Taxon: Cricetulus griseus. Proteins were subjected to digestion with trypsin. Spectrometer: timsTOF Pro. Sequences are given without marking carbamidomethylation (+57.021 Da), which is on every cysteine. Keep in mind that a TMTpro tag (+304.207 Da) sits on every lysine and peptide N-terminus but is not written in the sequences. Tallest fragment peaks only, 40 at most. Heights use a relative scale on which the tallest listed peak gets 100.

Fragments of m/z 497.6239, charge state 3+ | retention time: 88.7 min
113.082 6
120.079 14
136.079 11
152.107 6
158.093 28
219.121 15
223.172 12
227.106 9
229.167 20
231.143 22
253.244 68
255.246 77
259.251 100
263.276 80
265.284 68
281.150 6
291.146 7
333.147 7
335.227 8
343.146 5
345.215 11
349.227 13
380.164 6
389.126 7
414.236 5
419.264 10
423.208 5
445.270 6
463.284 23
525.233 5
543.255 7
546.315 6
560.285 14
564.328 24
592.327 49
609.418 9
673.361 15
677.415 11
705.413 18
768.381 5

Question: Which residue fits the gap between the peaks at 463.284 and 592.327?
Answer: A difference of 129.043 is observed; it matches glutamate (E), residue mass 129.043.

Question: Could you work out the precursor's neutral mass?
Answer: Taking the proton mass 1.00728 off the m/z and then multiplying by 3 gives 1489.850 Da.

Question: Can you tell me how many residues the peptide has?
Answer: Number of residues: 10.

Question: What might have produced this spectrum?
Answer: {"GTELLLQQER": 0.99}

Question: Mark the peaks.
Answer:
mz,ion
158.093,y1-NH3
445.270,b2-H2O
463.284,b2
543.255,y4-NH3
560.285,y4
564.328,a3
592.327,b3
673.361,y5
677.415,a4
705.413,b4